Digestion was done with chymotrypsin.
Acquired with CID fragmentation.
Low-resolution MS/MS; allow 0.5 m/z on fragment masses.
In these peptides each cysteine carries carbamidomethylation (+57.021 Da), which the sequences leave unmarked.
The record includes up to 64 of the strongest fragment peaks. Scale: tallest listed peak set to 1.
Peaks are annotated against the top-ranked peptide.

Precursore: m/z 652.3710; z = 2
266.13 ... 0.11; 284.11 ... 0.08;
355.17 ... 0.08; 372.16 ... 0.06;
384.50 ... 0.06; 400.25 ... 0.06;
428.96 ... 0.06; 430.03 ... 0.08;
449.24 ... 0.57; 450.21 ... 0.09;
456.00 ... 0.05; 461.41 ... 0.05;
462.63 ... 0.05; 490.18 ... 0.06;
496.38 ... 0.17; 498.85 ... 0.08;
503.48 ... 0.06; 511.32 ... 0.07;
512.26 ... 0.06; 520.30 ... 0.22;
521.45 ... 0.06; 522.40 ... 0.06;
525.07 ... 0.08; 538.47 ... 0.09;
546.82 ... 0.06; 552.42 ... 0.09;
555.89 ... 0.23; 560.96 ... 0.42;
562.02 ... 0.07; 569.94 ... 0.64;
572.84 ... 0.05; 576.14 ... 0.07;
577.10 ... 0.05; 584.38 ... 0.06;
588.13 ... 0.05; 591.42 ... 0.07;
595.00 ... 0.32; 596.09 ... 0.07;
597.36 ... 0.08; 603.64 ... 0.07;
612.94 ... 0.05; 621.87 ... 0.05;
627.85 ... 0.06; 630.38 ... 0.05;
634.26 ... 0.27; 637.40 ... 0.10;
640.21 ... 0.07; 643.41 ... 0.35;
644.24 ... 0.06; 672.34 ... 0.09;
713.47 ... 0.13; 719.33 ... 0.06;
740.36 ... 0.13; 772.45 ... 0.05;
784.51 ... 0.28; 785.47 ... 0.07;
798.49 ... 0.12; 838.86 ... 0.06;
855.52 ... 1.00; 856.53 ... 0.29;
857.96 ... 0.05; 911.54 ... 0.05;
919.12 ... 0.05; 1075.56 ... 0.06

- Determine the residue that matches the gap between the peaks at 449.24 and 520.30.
  For a gap of 71.06, the match is alanine (A), with residue mass 71.04.

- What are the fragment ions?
  449.24 y4; 520.30 y5; 591.42 y6; 1075.56 y11; 538.47 y11^2; 713.47 b7; 784.51 b8; 855.52 b9; 569.94 b12^2; 672.34 y7-H2O; 496.38 b5-NH3; 597.36 b6-NH3; 560.96 b12-H2O^2; 643.41 p-H2O^2; 450.21 y4 M+1; 521.45 y5 M+1; 785.47 b8 M+1; 856.53 b9 M+1

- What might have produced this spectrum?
  VEVKGTVAAPSVF, 90%

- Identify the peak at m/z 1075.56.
  The peak at m/z 1075.56 is y11: the last 11 residues (VKGTVAAPSVF), charge 1+.

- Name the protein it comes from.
  Immunoglobulin kappa light chain (P0DOX7), residues 104 to 116.

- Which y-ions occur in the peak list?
  y4, y5, y6 and y11.